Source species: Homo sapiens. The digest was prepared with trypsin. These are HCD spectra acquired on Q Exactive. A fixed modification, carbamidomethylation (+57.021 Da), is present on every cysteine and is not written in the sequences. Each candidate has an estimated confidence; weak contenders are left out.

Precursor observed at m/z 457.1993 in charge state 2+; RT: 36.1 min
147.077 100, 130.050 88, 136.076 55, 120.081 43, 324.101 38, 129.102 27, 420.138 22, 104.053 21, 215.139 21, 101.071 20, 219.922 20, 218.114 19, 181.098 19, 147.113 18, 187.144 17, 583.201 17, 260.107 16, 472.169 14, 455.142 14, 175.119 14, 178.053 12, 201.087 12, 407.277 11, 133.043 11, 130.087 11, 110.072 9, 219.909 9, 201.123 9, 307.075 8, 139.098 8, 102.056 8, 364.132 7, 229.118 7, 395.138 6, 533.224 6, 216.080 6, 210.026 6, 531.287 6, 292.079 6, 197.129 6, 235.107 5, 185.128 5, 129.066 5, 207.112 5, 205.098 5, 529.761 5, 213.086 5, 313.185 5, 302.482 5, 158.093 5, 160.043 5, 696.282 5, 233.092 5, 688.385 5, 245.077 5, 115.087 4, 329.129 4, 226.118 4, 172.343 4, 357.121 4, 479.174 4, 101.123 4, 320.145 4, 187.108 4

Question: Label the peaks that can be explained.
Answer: 101.071 Imm-Q; 104.053 Imm-M; 129.066 y1-H2O; 130.050 y1-NH3; 133.043 Imm-C(cam); 136.076 Imm-Y; 147.077 y1; 185.128 internal-LA; 201.087 y2-NH3; 218.114 y2; 260.107 internal-MQ; 292.079 internal-CM; 313.185 y3-H2O; 324.101 b2; 420.138 internal-CMQ; 455.142 b3; 533.224 internal-CMQL; 583.201 b4; 696.282 b5

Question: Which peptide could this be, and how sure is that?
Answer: YCMQLAQ
Est. probability: 95%
Not ruled out: none close

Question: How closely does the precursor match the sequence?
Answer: Calculation gives m/z 457.1990, hence an error of +0.8 ppm.